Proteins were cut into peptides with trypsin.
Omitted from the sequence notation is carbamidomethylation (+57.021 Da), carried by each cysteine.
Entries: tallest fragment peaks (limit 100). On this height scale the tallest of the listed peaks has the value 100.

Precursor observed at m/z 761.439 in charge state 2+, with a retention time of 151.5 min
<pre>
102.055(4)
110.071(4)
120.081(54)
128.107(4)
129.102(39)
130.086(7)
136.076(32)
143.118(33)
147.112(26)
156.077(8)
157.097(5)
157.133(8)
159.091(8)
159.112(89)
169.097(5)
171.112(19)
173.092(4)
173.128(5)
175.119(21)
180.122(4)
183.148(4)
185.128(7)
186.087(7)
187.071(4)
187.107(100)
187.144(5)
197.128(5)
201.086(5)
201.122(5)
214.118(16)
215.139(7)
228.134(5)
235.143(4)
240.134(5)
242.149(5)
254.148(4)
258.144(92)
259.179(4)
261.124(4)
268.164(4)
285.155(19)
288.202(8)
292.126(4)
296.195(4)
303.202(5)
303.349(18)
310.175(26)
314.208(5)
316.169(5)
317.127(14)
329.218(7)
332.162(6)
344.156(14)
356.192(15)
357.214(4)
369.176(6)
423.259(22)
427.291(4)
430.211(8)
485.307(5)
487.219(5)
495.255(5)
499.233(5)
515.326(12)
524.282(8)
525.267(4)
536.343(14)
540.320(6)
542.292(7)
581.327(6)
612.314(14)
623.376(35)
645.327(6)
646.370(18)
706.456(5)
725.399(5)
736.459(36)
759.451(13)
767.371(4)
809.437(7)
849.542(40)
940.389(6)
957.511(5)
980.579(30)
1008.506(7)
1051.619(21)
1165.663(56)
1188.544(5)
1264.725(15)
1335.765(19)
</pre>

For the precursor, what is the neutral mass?
First m/z − 1.00728, then × 2: 1520.863 Da.

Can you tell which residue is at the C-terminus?
Lysine, K.

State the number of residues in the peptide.
Its length is 14 residues.

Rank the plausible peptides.
SVGINAMILSLLYK (very high)

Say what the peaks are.
129.102 (y1-H2O); 130.086 (y1-NH3); 136.076 (imm(Y)); 143.118 (int. GI-CO); 147.112 (y1); 157.097 (int. VG); 159.112 (a2); 169.097 (b2-H2O); 171.112 (int. GI); 173.128 (int. LS-CO); 186.087 (int. NA); 187.107 (b2); 201.122 (int. LS); 228.134 (int. IN); 285.155 (int. GIN); 296.195 (int. ILS-H2O); 310.175 (y2); 314.208 (int. ILS); 316.169 (int. AMI); 317.127 (int. NAM); 329.218 (a4); 356.192 (int. GINA); 357.214 (b4); 423.259 (y3); 427.291 (int. ILSL); 430.211 (int. INAM); 524.282 (b6-H2O); 525.267 (b6-NH3); 536.343 (y4); 542.292 (b6); 623.376 (y5); 736.459 (y6); 849.542 (y7); 980.579 (y8); 1051.619 (y9); 1165.663 (y10); 1335.765 (y12)

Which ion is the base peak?
For m/z 187.107, the assignment is b2: the first 2 residues (SV), charge 1+.

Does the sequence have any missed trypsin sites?
No.

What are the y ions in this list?
y1, y2, y3, y4, y5, y6, y7, y8, y9, y10 and y12.

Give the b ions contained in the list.
b2, b4 and b6.